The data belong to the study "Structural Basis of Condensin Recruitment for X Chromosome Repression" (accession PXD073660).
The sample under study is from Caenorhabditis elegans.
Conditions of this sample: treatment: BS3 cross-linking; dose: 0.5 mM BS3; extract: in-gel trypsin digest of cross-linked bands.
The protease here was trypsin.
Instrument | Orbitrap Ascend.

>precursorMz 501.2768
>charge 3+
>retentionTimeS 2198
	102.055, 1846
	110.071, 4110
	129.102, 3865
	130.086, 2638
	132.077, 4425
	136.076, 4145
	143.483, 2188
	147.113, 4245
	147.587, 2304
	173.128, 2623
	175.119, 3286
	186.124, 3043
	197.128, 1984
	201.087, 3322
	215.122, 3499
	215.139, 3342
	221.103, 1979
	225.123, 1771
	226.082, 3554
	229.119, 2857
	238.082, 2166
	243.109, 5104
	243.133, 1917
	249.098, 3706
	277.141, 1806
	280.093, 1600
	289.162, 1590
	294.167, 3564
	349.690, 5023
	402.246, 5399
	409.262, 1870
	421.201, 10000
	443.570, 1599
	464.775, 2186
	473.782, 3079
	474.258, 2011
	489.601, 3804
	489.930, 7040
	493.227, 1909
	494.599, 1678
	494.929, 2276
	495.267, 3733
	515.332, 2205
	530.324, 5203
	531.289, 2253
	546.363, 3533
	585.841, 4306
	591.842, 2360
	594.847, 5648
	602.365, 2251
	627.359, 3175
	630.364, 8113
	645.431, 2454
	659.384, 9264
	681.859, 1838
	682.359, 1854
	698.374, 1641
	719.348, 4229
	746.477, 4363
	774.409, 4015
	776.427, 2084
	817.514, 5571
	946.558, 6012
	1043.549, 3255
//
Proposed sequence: NQAEIEATVK(+57.02)TLK
Reliability: fair, 70%
Other candidates: none in contention
Peak labels: 102.055 imm E; 129.102 y1-H2O; 130.086 y1-NH3; 147.113 y1; 226.082 b2-NH3; 243.109 b2; 409.262 y7++; 464.775 y8-H2O++; 473.782 y8++; 530.324 y9++; 546.363 y4; 585.841 y10-H2O++; 594.847 y10++; 630.364 y11++; 645.431 y5; 746.477 y6; 817.514 y7; 946.558 y8